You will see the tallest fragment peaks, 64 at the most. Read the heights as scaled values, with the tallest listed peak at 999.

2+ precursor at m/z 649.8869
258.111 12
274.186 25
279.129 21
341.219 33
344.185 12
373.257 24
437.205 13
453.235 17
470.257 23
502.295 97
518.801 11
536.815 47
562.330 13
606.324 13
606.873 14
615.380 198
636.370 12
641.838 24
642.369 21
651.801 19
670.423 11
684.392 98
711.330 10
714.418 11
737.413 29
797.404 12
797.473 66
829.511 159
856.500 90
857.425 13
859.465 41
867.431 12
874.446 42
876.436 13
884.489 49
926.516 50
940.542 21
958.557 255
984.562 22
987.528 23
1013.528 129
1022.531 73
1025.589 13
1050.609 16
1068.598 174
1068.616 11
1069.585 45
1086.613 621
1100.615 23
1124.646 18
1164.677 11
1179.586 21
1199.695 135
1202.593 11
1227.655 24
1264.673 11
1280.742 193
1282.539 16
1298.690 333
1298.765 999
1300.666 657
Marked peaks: 274.19: y2 | 341.22: b3 | 373.26: y3 | 453.24: b4-NH3 | 470.26: b4 | 502.30: y4 | 615.38: y5 | 684.39: b5 | 797.47: b6 | 829.51: y6 | 926.52: b7 | 940.54: y7-H2O | 958.56: y7 | 1025.59: b8 | 1068.60: y8-H2O | 1069.59: y8-NH3 | 1086.61: y8 | 1124.65: b9 | 1199.70: y9 | 1298.77: parent
Likeliest peptide: VLQEK[hydroxyisobutyryl]IEVVR [90%]
Modifications: hydroxyisobutyrylation on K5
Monoisotopic mass: 1297.7606 Da
Backbone bonds with an ion: 9 of 9
Protein match: Sarcolemmal membrane-associated protein (Slmap, Q3URD3)
Species: Mus musculus
Neutral mass: 1297.759 Da
Order not shown by the fragments: none

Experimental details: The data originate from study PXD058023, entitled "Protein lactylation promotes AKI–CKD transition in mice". Species: Mus musculus. Sample conditions: material: kidney. Digestion of the proteins employed trypsin. The experiment used timsTOF Pro as its mass spectrometer. Note that fragments of known charge are reported as if singly charged.